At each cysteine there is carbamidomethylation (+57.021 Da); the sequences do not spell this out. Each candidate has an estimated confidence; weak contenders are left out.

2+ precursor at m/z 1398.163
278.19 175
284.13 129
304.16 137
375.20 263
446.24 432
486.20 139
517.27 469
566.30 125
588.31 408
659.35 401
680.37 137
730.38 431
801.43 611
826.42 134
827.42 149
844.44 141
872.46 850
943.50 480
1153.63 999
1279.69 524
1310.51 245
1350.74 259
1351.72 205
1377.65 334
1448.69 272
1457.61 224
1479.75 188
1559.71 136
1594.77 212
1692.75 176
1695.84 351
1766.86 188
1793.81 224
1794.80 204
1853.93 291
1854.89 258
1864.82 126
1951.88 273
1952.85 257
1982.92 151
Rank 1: VLNTSSLESATDEAGS(ph)PLAAAAAAAAAER
How sure: almost certain, 99%
Next best: -
Mods: phosphorylation on S16; Chemical formula: C112H188N33O48P; Backbone bonds with an ion: 17 of 28; Order not shown by the fragments: V1-E8, D12-E13, G15-S16, P17-L18, E28-R29
Fragment assignments: 1153.63 is y13; 872.46 is y10; 801.43 is y9; 1279.69 is y15-H3PO4; 943.50 is y11; 517.27 is y5; 446.24 is y4; 730.38 is y8; 588.31 is y6; 659.35 is y7; 1695.84 is y19-H3PO4; 1377.65 is y15; 1853.93 is y21-H3PO4; 1951.88 is y21; 1448.69 is y16; 375.20 is y3; 1350.74 is y16-H3PO4; 1793.81 is y19; 1594.77 is y18-H3PO4; 1479.75 is y17-H3PO4; 1766.86 is y20-H3PO4; 1692.75 is y18; 1982.92 is y22-H3PO4; 827.42 is b8-NH3; 844.44 is b8; 304.16 is y2; 1559.71 is y17-H2O; 826.42 is b8-H2O; 1864.82 is y20

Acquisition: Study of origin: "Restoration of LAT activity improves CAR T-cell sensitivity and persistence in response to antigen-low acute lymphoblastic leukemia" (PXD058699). The material is from Homo sapiens. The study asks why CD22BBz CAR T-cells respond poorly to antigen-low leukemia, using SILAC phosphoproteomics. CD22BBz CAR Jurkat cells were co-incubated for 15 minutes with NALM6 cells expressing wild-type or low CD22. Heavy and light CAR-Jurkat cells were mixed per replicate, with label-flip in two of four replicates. Sample details: strain: Jurkat (CD22BBz CAR clone) co-incubated with NALM6; material: cells; time: 15 min co-incubation; extract: phosphopeptides (TiO2 and Fe-NTA enrichment); fraction: high pH fraction 6. Digested with trypsin. The peptide ions were fragmented by HCD; the mass spectrometer was Q Exactive HF-X.